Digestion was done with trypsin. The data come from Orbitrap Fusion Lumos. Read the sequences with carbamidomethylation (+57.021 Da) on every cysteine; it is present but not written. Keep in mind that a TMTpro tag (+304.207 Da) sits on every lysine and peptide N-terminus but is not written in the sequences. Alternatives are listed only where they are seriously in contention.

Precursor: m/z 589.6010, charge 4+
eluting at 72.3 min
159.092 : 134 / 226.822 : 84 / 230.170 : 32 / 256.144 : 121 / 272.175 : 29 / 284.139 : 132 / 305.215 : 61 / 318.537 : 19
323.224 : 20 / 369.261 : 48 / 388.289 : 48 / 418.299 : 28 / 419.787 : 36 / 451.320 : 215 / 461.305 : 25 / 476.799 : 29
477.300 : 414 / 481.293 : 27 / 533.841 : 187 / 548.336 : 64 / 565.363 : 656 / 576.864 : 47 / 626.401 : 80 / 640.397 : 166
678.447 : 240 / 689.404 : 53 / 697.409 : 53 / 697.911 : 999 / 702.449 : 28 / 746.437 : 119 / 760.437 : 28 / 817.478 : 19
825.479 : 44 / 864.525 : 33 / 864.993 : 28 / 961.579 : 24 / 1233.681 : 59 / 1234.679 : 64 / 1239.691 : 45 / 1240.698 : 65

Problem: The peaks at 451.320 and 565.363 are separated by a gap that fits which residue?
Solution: The gap amounts to 114.043; the matching residue is asparagine (N) at residue mass 114.043.

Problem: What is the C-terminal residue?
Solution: The residue is lysine (K).

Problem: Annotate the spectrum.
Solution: y1 +K at 451.320; y2 +N at 565.363; y3 +I at 678.447; y4 +W at 864.525; y5 +P at 961.579; y5^2 at 481.293; b1^2 +K at 369.261; b2^2 +T at 419.787; b3^2 +D at 477.300; b4^2 +L at 533.841; b6^2 +NV at 640.397; b7^2 +D at 697.911; b8^2 +P at 746.437; y2-NH3 at 548.336; b7-NH3^2 at 689.404; internal-PW-CO at 256.144; internal-PW at 284.139; imm. W at 159.092; cleaved tag at 305.215

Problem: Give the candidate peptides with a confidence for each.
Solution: KTDLNVDPWINK (high)

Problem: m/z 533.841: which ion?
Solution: That's b4^2 at m/z 533.841, in other words the first 4 residues (KTDL), charge 2+.

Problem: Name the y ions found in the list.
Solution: y1, y2, y3, y4 and y5.